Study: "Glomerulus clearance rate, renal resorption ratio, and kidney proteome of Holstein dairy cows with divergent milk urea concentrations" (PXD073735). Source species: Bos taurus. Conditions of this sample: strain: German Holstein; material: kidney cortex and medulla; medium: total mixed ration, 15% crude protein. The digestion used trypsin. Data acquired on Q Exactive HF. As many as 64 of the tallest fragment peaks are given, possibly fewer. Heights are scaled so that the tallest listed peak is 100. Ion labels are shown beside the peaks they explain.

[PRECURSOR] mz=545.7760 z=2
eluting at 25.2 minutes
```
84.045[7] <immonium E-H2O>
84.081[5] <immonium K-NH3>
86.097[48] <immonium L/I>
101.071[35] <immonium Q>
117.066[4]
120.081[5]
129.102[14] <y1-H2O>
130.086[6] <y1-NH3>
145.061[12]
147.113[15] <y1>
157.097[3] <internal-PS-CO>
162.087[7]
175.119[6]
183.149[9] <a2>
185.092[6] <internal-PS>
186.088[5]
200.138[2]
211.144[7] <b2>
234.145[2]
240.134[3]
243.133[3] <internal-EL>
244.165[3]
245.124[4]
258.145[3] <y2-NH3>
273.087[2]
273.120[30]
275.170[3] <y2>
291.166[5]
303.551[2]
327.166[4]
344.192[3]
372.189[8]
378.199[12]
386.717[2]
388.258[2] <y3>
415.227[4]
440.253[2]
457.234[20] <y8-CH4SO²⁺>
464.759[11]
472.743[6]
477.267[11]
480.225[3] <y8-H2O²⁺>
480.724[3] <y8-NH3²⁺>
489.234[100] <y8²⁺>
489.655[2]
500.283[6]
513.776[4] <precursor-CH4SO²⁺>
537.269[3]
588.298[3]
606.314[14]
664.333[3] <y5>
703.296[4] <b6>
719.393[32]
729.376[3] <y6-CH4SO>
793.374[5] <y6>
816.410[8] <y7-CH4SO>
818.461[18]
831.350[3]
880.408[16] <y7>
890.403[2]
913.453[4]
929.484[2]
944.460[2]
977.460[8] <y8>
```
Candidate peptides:
#1 IPSEM(ox)ELQK (confidence 0.99)
Modified residues: oxidation on M5
Cleavages seen: 7 of 8
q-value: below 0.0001
Source protein: Beta-hexosaminidase (HEXB, H7BWW2)
Observed mass: 1089.537 Da
Residues whose order the peaks leave open: M5-E6
Likely co-fragmented peptide: SGQVLEVSGSK, 2+, precursor 545.79. Ions: 145.061 -> b2 | 234.145 -> y2 | 273.120 -> b3 | 291.166 -> y3 | 372.189 -> b4 | 378.199 -> y4 | 477.267 -> y5 | 606.314 -> y6 | 719.393 -> y7 | 818.461 -> y8